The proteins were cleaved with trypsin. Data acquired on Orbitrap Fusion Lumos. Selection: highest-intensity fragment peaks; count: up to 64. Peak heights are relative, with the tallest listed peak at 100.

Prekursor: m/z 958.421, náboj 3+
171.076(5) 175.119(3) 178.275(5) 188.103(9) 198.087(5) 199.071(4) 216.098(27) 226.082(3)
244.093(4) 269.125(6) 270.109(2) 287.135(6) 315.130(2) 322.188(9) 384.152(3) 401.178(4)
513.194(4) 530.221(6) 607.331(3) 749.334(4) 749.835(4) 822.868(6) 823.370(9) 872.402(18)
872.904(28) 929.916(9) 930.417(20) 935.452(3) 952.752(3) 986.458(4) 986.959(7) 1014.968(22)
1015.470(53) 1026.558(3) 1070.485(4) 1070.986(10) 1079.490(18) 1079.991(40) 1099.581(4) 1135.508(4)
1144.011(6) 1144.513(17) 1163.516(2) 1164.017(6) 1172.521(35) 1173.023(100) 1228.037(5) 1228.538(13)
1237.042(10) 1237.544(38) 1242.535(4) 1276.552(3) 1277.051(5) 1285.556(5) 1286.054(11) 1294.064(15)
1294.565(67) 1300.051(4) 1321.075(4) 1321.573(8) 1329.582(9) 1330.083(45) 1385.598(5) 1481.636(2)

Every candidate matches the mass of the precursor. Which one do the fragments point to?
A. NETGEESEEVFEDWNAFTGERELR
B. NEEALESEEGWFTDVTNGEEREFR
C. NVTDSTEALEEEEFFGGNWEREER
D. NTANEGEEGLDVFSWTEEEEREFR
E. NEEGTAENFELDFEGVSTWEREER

Option D.

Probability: 0.99
Assigned peaks:
- 175.119: y1
- 188.103: a2
- 198.087: b2-H2O
- 199.071: b2-NH3
- 216.098: b2
- 269.125: b3-H2O
- 270.109: b3-NH3
- 287.135: b3
- 315.130: internal ANE
- 322.188: y2
- 384.152: b4-NH3
- 401.178: b4
- 513.194: b5-NH3
- 530.221: b5
- 607.331: y4
- 749.334: y11++
- 749.835: y11++ 13C
- 822.868: y12++
- 823.370: y12++ 13C
- 872.402: y13++
- 872.904: y13++ 13C
- 929.916: y14++
- 930.417: y14++ 13C
- 952.752: p-NH3+++
- 986.458: y15++
- 986.959: y15++ 13C
- 1014.968: y16++
- 1015.470: y16++ 13C
- 1070.485: y17-H2O++
- 1070.986: y17-NH3++
- 1079.490: y17++
- 1079.991: y17++ 13C
- 1135.508: y18-NH3++
- 1144.011: y18++
- 1163.516: y19-H2O++
- 1164.017: y19-NH3++
- 1172.521: y19++
- 1228.037: y20-H2O++
- 1228.538: y20-NH3++
- 1237.042: y20++
- 1285.556: y21-NH3++
- 1286.054: y21-NH3++ 13C
- 1294.064: y21++
- 1321.075: y22-NH3++
- 1321.573: y22-NH3++ 13C
- 1329.582: y22++